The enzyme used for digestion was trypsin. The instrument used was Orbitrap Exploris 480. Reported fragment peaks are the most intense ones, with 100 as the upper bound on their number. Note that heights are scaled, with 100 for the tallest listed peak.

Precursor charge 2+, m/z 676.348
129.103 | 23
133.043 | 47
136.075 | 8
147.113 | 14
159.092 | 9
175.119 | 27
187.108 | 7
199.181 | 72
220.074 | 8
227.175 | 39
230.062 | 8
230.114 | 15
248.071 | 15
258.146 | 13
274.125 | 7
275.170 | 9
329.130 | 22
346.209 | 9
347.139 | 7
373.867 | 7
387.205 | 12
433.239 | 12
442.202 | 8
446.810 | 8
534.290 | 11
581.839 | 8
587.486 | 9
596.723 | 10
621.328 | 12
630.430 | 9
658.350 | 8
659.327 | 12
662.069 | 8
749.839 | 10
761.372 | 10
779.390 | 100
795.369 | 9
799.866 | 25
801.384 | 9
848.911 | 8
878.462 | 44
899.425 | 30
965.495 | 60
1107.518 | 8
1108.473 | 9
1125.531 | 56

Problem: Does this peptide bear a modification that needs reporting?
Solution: Yes, this peptide has carbamidomethylation on C3.

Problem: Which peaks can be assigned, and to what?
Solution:
  129.103 y1-H2O
  133.043 immonium C(cam)
  147.113 y1
  187.108 internal SV
  199.181 a2
  220.074 internal C(cam)S-CO
  227.175 b2
  230.062 internal C(cam)S-H2O
  248.071 internal C(cam)S
  258.146 y2-NH3
  274.125 internal LC(cam)
  275.170 y2
  329.130 internal C(cam)SV-H2O
  346.209 y3
  347.139 internal C(cam)SV
  387.205 b3
  433.239 y4
  534.290 y5
  621.328 y6
  761.372 y8-H2O
  779.390 y8
  878.462 y9
  965.495 y10
  1107.518 y11-H2O
  1125.531 y11

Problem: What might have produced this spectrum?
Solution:
#1 ILC(cam)SVTGSTSAQK (very strong)

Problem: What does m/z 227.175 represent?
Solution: Assignment for m/z 227.175: b2, i.e. the first 2 residues (IL), charge 1+.

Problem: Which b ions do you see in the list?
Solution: b2 and b3.